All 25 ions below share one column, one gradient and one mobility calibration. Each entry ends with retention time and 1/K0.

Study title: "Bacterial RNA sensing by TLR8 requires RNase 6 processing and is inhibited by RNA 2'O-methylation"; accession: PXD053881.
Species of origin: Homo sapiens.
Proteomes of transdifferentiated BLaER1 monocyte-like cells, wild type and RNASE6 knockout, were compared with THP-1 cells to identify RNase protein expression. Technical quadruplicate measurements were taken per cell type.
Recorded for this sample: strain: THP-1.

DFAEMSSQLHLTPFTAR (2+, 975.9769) RT 79.0 min; 1/K0 = 1.225
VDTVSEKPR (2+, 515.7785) RT 6.0 min; 1/K0 = 0.850
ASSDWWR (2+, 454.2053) RT 36.7 min; 1/K0 = 0.772
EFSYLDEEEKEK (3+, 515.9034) RT 32.4 min; 1/K0 = 0.817
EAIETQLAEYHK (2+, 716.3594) RT 34.0 min; 1/K0 = 1.004
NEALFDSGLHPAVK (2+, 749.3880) RT 46.2 min; 1/K0 = 1.039
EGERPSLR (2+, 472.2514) RT 7.0 min; 1/K0 = 0.805
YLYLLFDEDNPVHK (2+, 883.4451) RT 74.3 min; 1/K0 = 1.129
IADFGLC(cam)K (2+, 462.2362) RT 39.3 min; 1/K0 = 0.784
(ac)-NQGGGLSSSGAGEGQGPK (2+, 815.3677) RT 15.0 min; 1/K0 = 1.004
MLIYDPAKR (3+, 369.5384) RT 31.6 min; 1/K0 = 0.740
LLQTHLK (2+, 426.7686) RT 42.2 min; 1/K0 = 0.786
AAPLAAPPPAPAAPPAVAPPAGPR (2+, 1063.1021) RT 61.7 min; 1/K0 = 1.201
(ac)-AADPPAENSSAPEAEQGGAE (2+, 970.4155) RT 25.3 min; 1/K0 = 1.086
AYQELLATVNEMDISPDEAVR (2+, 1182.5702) RT 83.6 min; 1/K0 = 1.254
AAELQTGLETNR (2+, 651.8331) RT 25.7 min; 1/K0 = 0.949
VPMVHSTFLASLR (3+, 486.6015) RT 62.6 min; 1/K0 = 0.791
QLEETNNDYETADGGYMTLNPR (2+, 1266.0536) RT 58.2 min; 1/K0 = 1.261
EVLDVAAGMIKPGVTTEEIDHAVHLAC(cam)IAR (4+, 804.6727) RT 84.1 min; 1/K0 = 1.038
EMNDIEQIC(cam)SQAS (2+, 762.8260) RT 52.3 min; 1/K0 = 0.990
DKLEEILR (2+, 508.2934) RT 38.9 min; 1/K0 = 0.816
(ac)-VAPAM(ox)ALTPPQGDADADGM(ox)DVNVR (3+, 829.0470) RT 52.3 min; 1/K0 = 1.033
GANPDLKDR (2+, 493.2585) RT 6.2 min; 1/K0 = 0.848
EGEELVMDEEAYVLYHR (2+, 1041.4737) RT 73.6 min; 1/K0 = 1.226
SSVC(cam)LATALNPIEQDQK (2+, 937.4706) RT 66.8 min; 1/K0 = 1.138